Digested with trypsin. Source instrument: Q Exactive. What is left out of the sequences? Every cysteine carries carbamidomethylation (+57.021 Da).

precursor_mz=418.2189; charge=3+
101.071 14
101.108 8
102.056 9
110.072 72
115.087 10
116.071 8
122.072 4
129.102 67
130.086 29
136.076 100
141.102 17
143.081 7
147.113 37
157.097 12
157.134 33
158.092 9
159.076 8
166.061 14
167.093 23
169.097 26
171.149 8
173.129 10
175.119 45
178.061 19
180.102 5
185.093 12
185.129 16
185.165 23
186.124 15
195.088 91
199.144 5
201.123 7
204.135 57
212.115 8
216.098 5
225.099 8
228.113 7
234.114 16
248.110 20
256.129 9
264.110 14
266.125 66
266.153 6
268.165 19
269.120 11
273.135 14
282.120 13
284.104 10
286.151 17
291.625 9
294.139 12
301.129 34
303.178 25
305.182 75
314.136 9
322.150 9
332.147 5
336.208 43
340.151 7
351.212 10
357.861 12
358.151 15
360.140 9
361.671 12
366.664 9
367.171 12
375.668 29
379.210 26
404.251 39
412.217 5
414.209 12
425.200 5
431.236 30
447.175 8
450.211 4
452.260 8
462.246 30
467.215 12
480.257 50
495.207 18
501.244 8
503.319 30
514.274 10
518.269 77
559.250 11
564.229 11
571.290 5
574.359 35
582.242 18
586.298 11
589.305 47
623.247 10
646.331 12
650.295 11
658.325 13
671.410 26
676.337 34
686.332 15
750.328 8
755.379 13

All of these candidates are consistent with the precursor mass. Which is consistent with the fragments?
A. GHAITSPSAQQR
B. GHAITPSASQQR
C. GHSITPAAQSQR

The answer is GHAITPSASQQR, option B. Looking at matched b and y ions, we get 8 for A, 10 for B and 6 for C.

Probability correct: 0.99
Fragment assignments:
  101.071 immonium Q
  110.072 immonium H
  158.092 y_1-NH3
  167.093 a_2
  175.119 y_1
  195.088 b_2
  256.129 int PSA
  266.125 b_3
  286.151 y_2-NH3
  303.178 y_2
  351.212 a_4
  379.210 b_4
  412.217 precursor-H2O+++
  414.209 y_3-NH3
  431.236 y_3
  452.260 a_5
  462.246 b_5-H2O
  480.257 b_5
  501.244 y_4-NH3
  518.269 y_4
  571.290 y_5-H2O
  589.305 y_5
  646.331 b_7-H2O
  658.325 y_6-H2O
  676.337 y_6
  755.379 y_7-H2O